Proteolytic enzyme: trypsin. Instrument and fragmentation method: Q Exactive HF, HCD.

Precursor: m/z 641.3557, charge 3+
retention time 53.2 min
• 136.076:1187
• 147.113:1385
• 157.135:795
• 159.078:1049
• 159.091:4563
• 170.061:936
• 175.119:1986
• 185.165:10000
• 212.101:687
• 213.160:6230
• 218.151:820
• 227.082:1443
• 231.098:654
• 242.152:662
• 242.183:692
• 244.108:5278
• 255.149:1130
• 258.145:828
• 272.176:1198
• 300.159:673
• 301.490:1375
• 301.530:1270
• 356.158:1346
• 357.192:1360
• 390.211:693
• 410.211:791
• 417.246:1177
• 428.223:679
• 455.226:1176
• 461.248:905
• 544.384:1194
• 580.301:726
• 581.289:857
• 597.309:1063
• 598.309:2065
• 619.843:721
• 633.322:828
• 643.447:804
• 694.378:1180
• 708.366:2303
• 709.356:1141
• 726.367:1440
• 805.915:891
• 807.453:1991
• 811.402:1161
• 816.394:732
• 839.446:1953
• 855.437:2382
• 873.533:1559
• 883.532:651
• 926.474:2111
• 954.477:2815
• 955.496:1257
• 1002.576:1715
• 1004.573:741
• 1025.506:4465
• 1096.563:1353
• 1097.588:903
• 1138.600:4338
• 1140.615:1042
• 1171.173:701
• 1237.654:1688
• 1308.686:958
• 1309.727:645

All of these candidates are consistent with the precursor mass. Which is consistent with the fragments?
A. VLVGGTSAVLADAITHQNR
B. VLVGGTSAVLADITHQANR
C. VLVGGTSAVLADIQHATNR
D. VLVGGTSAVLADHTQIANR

C. The number of matched b and y ions is 10 for A, 11 for B, 14 for C and 10 for D.

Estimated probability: 99%
Fragment assignments: 185.165 a2, 213.160 b2, 1025.506 y9, 1138.600 y10, 954.477 y8, 855.437 y17++, 708.366 y6-H2O, 598.309 y5, 175.119 y1, 839.446 y7, 1237.654 y11, 726.367 y6, 159.078 internal-GT, 1308.686 y12, 461.248 y4, 805.915 y16++, 581.289 y5-NH3, 258.145 internal-SAV, 580.301 y5-H2O, 390.211 y3, 242.152 internal-IQ